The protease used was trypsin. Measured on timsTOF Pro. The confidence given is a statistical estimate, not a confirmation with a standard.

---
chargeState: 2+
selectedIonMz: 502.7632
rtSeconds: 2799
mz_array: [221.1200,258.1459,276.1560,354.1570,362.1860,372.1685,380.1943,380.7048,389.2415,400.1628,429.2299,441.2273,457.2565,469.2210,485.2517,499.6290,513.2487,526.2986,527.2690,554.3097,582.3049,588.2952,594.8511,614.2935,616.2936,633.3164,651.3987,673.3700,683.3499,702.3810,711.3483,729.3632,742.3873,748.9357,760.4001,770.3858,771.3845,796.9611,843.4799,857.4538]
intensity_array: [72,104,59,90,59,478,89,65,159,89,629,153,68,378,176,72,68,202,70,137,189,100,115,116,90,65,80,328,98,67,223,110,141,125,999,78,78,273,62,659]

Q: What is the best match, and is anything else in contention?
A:
1) FPSFHIEK	0.99

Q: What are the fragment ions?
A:
760.4001: y6
857.4538: y7
429.2299: y7²⁺
372.1685: int SFH
469.2210: int PSFH
673.3700: y5
711.3483: int PSFHIE
526.2986: y4
582.3049: int PSFHI
485.2517: int SFHI
389.2415: y3
742.3873: y6-H2O
729.3632: b6
258.1459: y2-H2O
588.2952: a5
354.1570: int SFH-H2O
616.2936: b5
380.1943: int HIE
380.7048: y6²⁺
362.1860: int HIE-H2O
276.1560: y2

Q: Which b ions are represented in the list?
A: b5 and b6.

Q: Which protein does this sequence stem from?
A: Uncharacterized protein (EDS130_LOCUS42558, A0A815T2S5, Adineta ricciae), residues 133 to 140 (shared; other genes: 3).

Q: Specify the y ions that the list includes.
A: y2, y3, y4, y5, y6 and y7.

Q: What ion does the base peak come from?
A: The peak at m/z 760.4001 belongs to y6, i.e. the last 6 residues (SFHIEK), charge 1+.